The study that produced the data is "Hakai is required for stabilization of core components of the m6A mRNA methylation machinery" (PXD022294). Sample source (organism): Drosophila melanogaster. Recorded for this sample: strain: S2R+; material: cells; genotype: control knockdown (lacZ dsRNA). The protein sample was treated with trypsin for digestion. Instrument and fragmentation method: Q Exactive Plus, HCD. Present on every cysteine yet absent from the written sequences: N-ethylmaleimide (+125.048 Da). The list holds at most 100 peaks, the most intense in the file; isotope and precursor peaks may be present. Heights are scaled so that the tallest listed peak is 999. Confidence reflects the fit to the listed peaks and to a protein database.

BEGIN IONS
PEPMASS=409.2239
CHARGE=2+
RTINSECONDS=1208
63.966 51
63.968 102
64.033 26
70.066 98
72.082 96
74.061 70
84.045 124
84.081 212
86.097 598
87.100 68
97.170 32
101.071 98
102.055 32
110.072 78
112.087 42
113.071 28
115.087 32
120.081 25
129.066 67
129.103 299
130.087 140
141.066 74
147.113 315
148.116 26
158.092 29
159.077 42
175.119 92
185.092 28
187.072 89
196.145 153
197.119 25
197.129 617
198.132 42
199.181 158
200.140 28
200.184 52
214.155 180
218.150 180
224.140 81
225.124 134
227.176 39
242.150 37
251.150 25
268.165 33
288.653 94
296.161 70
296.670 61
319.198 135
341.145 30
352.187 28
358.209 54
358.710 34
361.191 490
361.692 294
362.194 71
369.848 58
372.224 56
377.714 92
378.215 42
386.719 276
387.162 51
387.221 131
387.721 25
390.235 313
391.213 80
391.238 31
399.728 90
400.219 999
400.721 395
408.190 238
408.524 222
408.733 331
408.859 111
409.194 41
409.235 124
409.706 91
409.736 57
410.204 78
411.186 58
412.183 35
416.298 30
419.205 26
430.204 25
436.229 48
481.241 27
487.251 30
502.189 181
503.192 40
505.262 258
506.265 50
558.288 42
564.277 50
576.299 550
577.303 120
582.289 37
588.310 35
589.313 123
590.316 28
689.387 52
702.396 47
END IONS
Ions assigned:
precursor-H2O²⁺ 400.219
Imm-L/I 86.097
y6 576.299
precursor-H2O²⁺ iso1 400.721
y1 147.113
y4 390.235
y1-H2O 129.103
y5 505.262
Imm-K-NH3 84.081
y2 218.150
a2 214.155
y1-NH3 130.087
y3 319.198
b2-NH3 225.124
Imm-Q-NH3 84.045
y6 iso1 577.303
a1 101.071
y6²⁺ 288.653
int. AD 187.072
b2-H2O 224.140
b3-NH3 296.161
Imm-T 74.061
Imm-L/I iso1 87.100
b4-NH3 411.186
y4-H2O 372.224
y7 689.387
y5 iso1 506.265
y6-H2O 558.288
int. AD-CO 159.077
b6-H2O 582.289
b2 242.150
y4 iso1 391.238
y5-H2O 487.251
y2-H2O 200.140
b5-H2O 481.241
y1 iso1 148.116
Peptide candidates:
#1 QLADATAK [99%]
Mods: none
Elemental formula: C34H60N10O13
Calculated mass: 816.4341 Da
Mass error: -1.1 ppm
Share of listed intensity explained: 50%
Bonds covered: 7 of 7
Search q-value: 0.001
Measured neutral mass: 816.433 Da
Stretches of unproven order: none